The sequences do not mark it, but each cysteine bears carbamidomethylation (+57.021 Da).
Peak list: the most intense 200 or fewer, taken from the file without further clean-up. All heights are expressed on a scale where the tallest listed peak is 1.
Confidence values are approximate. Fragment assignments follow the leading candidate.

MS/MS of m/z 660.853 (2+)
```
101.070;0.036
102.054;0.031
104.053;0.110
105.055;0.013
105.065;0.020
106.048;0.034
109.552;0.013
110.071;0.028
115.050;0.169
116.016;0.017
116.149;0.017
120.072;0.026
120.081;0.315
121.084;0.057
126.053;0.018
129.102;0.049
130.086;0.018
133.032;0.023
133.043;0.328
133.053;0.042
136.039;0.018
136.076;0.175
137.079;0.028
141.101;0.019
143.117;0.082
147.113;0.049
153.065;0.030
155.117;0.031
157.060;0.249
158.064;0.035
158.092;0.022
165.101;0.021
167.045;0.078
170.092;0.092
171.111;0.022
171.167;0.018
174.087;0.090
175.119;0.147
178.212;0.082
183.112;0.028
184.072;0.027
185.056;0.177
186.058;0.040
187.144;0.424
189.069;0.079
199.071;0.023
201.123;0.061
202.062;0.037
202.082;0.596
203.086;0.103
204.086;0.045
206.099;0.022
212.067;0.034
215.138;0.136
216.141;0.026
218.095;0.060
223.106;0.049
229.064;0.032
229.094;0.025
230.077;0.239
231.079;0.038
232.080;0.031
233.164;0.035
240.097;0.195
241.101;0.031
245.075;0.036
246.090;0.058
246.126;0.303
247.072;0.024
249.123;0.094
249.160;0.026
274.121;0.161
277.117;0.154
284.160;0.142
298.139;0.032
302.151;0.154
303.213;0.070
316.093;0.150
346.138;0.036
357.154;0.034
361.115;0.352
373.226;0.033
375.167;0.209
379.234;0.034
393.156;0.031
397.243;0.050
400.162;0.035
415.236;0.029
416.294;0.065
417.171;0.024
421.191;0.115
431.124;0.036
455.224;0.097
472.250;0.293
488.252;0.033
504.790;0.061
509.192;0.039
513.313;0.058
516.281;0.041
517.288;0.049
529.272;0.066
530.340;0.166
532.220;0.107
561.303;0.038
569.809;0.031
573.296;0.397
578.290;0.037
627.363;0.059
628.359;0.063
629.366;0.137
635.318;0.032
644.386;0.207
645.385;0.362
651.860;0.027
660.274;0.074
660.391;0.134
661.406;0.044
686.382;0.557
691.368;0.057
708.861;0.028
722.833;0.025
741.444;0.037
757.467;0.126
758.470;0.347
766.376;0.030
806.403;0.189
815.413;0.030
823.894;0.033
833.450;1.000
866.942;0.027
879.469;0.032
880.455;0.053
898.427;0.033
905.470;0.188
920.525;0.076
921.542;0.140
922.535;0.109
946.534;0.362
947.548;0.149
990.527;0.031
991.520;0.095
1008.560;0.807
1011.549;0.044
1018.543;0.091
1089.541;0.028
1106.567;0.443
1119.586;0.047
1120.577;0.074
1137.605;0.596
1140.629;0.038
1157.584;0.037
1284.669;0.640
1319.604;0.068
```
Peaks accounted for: 102.054 = immonium E, 120.081 = immonium F, 121.084 = immonium F+i, 133.043 = immonium C(cam), 158.092 = y1-NH3, 175.119 = y1, 187.144 = a2, 215.138 = b2, 216.141 = b2+i, 298.139 = int PAE, 357.154 = b3-H2O, 375.167 = b3, 421.191 = int CLF, 455.224 = y4-NH3, 472.250 = y4, 488.252 = b4, 573.296 = y5, 635.318 = b5, 686.382 = y6, 833.450 = y7, 946.534 = y8, 1089.541 = y9-NH3, 1106.567 = y9
Top candidate: TLCLFLTPAER [0.99]
Share of listed intensity explained: 30%
Precursor neutral mass: 1319.691 Da
Order not fixed by the main ion series: T1-L2, P8-E10

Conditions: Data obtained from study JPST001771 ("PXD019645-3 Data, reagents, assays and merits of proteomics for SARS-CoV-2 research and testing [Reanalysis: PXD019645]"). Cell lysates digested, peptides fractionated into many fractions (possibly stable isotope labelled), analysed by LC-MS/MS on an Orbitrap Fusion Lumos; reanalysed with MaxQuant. Experimental condition: material: cells. Protease used: trypsin. Instrument of acquisition: Orbitrap Fusion Lumos.